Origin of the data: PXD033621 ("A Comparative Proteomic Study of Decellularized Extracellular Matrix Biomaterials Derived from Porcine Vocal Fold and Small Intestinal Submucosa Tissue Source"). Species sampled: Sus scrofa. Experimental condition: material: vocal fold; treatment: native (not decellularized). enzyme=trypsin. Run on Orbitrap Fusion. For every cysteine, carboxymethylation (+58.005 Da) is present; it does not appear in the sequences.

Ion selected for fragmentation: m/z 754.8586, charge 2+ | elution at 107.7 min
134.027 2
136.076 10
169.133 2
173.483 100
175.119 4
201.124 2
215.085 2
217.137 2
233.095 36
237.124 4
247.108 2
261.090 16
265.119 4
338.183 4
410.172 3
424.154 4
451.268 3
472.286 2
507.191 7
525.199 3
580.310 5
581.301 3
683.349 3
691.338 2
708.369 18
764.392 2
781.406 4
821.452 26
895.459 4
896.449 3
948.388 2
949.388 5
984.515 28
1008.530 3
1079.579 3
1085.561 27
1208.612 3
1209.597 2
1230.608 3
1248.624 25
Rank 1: CVYTYIQELYR - 99%
Molecular formula: C69H101N15O21S | Calculated monoisotopic mass: 1507.7017 Da | Precursor mass error: +0.6 ppm | Intensity explained: 61% | Cleavages seen: 9 of 10 | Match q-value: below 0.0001 | Precursor neutral mass: 1507.703 Da | Order not shown by the fragments: C1-V2
Interpreted peaks: 134.027 is a1, 136.076 is imm. Y, 175.119 is y1, 233.095 is a2, 237.124 is internal YT-28, 247.108 is internal YT-18, 261.090 is b2, 265.119 is internal YT, 338.183 is y2, 424.154 is b3, 451.268 is y3, 507.191 is b4-18, 525.199 is b4, 580.310 is y4, 691.338 is y5-17, 708.369 is y5, 821.452 is y6, 984.515 is y7, 1085.561 is y8, 1230.608 is y9-18, 1248.624 is y9